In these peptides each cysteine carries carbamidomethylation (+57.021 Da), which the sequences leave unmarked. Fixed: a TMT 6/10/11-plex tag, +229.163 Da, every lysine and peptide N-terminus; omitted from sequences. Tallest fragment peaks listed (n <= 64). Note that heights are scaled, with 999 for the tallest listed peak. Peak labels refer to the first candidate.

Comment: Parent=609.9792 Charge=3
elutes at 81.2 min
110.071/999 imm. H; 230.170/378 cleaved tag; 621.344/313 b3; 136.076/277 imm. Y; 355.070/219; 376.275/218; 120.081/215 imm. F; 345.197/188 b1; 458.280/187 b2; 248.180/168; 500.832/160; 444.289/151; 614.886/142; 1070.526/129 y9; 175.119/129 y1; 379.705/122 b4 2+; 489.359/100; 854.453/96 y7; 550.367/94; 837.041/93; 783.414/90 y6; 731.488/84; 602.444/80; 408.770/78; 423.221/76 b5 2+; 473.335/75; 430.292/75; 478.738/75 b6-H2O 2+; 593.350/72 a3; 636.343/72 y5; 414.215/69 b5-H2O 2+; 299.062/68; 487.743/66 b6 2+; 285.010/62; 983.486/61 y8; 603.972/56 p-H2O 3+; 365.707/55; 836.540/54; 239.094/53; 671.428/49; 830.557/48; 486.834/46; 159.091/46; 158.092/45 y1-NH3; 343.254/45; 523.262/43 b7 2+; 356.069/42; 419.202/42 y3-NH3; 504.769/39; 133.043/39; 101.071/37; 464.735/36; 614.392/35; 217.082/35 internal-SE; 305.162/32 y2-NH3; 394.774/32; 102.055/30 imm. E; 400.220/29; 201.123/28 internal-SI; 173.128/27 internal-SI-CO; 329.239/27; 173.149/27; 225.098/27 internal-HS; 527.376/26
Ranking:
1. N[+0.9840]LYHSEAFSINFR (prob. 99%)
Explained intensity: 60% | Bonds covered: 9 of 12 | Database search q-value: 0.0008 | Residues whose order the peaks leave open: S9-F12

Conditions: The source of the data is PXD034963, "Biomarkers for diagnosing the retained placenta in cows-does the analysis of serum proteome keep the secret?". Species of origin: Bos taurus. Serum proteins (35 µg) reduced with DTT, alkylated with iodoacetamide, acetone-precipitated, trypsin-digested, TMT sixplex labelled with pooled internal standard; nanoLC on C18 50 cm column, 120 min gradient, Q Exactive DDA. The sample was digested using trypsin. Spectra from Q Exactive.